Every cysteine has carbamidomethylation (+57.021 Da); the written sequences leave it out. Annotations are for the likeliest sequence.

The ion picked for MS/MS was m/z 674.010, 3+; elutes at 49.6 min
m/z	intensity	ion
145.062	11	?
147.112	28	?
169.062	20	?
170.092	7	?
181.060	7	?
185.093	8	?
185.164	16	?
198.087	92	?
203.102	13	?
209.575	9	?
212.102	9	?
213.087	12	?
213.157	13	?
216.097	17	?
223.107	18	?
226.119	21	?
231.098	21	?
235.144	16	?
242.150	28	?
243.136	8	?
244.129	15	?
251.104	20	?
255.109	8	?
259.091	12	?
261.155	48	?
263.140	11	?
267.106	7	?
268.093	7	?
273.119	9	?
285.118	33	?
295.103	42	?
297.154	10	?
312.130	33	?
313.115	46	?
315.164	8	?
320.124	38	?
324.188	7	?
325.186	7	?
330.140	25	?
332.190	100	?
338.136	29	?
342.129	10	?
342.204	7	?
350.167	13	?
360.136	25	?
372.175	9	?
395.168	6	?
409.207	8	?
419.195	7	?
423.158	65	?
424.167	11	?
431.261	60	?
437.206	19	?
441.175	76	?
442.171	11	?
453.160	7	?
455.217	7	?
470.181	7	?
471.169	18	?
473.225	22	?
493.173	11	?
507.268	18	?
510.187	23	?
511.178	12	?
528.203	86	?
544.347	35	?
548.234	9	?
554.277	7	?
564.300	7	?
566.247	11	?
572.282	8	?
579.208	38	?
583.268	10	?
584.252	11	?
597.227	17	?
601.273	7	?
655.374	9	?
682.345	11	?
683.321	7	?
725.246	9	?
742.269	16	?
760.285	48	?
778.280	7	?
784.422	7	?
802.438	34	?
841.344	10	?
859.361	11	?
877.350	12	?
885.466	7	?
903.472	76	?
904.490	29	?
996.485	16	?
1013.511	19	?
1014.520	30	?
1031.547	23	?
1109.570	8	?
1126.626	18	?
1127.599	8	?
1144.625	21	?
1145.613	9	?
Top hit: unidentified
Measured neutral mass: 2019.008 Da

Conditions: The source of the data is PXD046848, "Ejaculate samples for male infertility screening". Taxonomy: Homo sapiens. Experimental condition: material: spermatozoa; clinical group: healthy normozoospermic fertile. The peptides come from proteins digested with trypsin. The experiment used Q Exactive HF as its mass spectrometer.